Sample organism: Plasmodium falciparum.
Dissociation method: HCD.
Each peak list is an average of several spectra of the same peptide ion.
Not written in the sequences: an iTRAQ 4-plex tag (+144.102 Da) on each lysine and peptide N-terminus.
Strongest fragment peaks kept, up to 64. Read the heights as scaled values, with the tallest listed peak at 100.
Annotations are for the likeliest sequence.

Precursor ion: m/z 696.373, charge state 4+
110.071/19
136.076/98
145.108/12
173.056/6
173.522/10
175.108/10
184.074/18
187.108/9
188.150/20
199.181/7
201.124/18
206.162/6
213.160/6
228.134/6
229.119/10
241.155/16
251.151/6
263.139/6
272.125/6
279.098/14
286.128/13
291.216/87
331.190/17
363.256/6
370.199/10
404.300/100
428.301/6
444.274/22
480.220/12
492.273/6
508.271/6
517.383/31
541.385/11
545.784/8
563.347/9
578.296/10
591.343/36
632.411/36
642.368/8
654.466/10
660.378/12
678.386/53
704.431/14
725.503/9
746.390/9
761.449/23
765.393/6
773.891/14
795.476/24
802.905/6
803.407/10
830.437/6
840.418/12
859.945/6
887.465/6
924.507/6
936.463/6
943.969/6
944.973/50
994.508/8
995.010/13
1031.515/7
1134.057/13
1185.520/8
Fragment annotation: {"y1": 291.216, "y2": 404.300, "y3": 517.383, "y4": 632.411, "y5": 795.476, "b1": 331.190, "b2": 444.274, "b3": 591.343, "b4": 704.431, "b5": 761.449, "b6": 924.507, "b11++": 773.891, "b12++": 830.437, "b13++": 887.465, "b14++": 944.973, "b15++": 994.508, "y16-NH3++": 1031.515, "b14-NH3++": 936.463, "a3": 563.347, "internal DI-CO": 201.124, "internal NL": 228.134, "internal DI": 229.119, "internal HL": 251.151, "internal VY": 263.139, "internal YD": 279.098, "internal HLND": 480.220, "imm H": 110.071, "imm Y": 136.076, "whole tag": 145.108, "b15++ isotope": 995.010}
Candidate peptides:
1. WIFLGYENLEHLNDVYDILK [99%]
Mods: only the fixed ones
Elemental formula: C127[13C]6H196N28[15N]2O35
Matched intensity: 67%
Backbone bonds with an ion: 15 of 19
Order not shown by the fragments: E7-H11